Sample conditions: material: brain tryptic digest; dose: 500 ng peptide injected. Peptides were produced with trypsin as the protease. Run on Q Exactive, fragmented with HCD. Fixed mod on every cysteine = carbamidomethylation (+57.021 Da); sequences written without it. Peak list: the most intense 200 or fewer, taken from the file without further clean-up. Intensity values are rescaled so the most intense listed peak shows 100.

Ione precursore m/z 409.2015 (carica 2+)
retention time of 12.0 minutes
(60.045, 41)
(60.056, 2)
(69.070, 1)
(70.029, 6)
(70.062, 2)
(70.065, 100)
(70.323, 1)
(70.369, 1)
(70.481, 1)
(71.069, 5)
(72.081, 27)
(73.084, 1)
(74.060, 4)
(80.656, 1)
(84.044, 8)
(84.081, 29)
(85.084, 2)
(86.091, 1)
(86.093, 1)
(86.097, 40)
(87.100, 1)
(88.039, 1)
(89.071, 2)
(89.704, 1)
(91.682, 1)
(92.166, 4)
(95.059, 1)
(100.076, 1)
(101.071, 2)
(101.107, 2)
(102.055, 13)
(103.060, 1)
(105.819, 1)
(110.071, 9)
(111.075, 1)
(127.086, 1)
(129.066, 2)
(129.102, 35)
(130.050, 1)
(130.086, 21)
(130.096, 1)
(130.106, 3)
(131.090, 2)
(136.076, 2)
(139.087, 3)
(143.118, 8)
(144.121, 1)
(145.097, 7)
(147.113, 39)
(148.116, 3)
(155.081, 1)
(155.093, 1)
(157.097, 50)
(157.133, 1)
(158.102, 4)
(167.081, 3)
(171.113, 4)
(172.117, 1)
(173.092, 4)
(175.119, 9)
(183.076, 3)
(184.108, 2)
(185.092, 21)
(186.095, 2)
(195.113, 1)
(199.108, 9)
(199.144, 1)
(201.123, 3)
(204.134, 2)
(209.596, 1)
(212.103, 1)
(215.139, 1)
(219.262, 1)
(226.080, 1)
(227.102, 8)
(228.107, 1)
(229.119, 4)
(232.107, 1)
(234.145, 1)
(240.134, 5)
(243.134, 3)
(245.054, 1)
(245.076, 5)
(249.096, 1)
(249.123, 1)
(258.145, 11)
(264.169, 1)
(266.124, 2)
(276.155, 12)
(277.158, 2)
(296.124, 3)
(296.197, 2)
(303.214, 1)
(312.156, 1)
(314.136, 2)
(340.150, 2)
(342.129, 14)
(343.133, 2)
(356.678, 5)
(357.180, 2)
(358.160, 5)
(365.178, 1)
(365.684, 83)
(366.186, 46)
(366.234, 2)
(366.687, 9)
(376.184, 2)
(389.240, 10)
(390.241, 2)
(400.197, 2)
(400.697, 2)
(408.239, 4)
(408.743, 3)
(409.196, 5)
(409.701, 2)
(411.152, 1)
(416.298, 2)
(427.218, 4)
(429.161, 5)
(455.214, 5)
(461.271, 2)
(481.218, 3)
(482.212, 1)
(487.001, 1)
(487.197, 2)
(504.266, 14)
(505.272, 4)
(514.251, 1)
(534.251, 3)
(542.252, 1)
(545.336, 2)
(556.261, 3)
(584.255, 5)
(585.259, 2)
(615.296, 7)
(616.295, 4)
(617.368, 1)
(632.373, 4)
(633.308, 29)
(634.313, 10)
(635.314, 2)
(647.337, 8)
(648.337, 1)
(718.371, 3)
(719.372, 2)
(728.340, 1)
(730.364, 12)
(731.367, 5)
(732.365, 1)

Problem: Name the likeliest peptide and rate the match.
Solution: SPEDLEK
Certainty: almost certain
Also possible: none

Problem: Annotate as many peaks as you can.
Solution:
60.045: a1
70.065: imm. P
84.044: imm. E-H2O
84.081: imm. K-NH3
85.084: imm. K-NH3 iso1
86.097: imm. L/I
87.100: imm. L/I iso1
88.039: imm. D
101.107: imm. K
102.055: imm. E
103.060: imm. E iso1
129.102: y1-H2O
130.086: y1-NH3
131.090: y1-NH3 iso1
147.113: y1
148.116: y1 iso1
157.097: a2
158.102: a2 iso1
167.081: b2-H2O
185.092: b2
186.095: b2 iso1
199.108: PE-CO internal
201.123: DL-CO internal
215.139: LE-CO internal
227.102: PE internal
228.107: PE internal iso1
229.119: DL internal
243.134: LE internal
245.076: ED internal
258.145: y2-H2O
276.155: y2
277.158: y2 iso1
296.124: b3-H2O
314.136: b3
340.150: EDL-H2O internal
342.129: PED internal
343.133: PED internal iso1
356.678: y6-H2O^2
357.180: y6-H2O^2 iso1
358.160: EDL internal
365.684: y6^2
366.186: y6^2 iso1
366.687: y6^2 iso2
389.240: y3
390.241: y3 iso1
400.197: p-H2O^2
400.697: p-H2O^2 iso1
411.152: b4-H2O
429.161: b4
455.214: PEDL internal
504.266: y4
505.272: y4 iso1
514.251: a5
542.252: b5
584.255: PEDLE internal
585.259: PEDLE internal iso1
615.296: y5-H2O
616.295: y5-H2O iso1
633.308: y5
634.313: y5 iso1
635.314: y5 iso2
730.364: y6
731.367: y6 iso1
732.365: y6 iso2

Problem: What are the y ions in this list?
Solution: y1, y2, y3, y4, y5 and y6.

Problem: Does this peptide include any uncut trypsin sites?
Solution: Count: 0.